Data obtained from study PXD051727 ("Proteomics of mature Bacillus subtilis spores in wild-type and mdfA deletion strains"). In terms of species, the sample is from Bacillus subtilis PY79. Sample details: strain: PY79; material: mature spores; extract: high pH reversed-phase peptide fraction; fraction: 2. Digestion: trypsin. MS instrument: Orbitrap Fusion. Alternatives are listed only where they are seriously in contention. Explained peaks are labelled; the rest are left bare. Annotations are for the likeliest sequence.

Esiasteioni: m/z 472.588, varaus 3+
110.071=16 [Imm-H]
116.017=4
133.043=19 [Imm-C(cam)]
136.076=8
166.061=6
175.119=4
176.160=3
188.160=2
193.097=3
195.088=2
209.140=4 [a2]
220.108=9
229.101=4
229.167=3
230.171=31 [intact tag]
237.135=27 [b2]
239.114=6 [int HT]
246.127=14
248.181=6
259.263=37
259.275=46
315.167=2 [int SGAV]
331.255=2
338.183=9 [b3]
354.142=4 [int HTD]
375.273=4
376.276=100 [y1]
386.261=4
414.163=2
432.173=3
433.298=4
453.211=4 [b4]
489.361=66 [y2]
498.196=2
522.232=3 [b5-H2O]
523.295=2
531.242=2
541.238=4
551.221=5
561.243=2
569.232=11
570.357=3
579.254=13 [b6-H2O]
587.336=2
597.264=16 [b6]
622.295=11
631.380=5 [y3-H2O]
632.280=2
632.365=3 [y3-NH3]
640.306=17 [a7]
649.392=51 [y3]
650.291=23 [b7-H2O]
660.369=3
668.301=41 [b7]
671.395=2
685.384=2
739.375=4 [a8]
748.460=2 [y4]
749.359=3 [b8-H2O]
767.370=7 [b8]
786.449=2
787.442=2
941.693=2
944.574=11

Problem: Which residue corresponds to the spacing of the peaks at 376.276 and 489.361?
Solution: The distance between the peaks is 113.085, which fits the residue mass of leucine or isoleucine (L/I), 113.084.

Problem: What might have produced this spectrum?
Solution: {"VHTDSGAVC[Carbamidomethyl]LK[TMT6plex]": "near certain"}

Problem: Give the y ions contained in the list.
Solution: y1, y2, y3 and y4.